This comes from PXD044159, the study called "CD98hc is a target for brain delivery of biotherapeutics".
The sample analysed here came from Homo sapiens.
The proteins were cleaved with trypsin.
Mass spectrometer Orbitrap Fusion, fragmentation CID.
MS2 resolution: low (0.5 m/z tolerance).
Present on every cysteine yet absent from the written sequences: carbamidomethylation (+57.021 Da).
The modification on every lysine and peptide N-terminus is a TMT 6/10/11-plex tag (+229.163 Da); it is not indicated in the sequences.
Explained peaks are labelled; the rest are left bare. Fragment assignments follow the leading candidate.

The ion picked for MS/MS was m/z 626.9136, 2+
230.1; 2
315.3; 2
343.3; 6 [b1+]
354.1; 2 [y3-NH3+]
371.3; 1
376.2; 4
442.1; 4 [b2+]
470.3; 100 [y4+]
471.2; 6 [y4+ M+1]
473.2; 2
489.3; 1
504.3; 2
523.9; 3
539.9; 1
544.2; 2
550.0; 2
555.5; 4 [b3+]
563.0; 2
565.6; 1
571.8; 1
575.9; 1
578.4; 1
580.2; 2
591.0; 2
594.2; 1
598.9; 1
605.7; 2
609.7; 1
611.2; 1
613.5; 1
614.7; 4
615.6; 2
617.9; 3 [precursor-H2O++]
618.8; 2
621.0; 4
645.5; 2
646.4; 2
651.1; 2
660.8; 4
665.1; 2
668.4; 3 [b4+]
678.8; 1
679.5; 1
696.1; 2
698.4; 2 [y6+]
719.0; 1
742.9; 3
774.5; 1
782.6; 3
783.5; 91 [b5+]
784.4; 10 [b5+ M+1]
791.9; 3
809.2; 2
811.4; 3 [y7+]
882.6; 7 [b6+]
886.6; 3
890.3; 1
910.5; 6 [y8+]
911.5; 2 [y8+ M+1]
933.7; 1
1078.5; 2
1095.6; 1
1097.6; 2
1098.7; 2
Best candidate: IVLLDVPVR
Conf.: 0.99
Mods: only the fixed ones; Elemental formula: C56[13C]4H106N13[15N]O14; Calculated mass: 1251.8117 Da; Bond coverage: 6 of 8; Protein: Integrin alpha-IIb (ITGA2B, P08514); Location: 766-774; Organism: Homo sapiens; Observed mass: 1251.813 Da